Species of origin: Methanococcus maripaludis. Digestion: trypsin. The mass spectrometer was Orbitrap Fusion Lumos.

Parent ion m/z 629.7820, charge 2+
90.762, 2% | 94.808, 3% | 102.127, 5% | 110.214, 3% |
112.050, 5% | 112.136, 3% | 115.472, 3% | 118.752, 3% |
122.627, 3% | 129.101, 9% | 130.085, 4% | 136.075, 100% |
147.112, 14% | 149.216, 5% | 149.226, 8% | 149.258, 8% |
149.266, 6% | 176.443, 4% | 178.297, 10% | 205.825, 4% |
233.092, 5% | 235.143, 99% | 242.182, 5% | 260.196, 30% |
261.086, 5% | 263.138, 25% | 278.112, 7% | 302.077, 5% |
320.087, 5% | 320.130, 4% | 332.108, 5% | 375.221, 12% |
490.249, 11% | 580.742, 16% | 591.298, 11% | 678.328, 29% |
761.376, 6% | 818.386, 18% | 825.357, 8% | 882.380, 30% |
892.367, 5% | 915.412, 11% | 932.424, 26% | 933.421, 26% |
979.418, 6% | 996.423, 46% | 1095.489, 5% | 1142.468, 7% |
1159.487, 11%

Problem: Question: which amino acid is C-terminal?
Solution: Lysine (K)

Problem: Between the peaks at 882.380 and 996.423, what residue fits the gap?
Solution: The residue mass of asparagine (N) is 114.043, which matches the gap of 114.043.

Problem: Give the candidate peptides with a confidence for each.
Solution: VYNGM(+15.99)STDDLK
Conf.: 99%

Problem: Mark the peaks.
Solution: y1+ (147.112) | y2+ (260.196) | y3+ (375.221) | y4+ (490.249) | y5+ (591.298) | y6+ (678.328) | y7+ (825.357) | y8+ (882.380) | y9+ (996.423) | y10+ (1159.487) | b2+ (263.138) | y1-H2O+ (129.101) | y1-NH3+ (130.085) | y8-CH4SO+ (818.386) | y9-CH4SO+ (932.424) | y10-CH4SO+ (1095.489) | y10-NH3+ (1142.468) | a2+ (235.143) | internal YN (278.112) | internal TDD (332.108) | immonium Y (136.075) | y9-CH4SO+ iso1 (933.421)

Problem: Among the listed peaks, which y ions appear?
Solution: y1, y2, y3, y4, y5, y6, y7, y8, y9 and y10.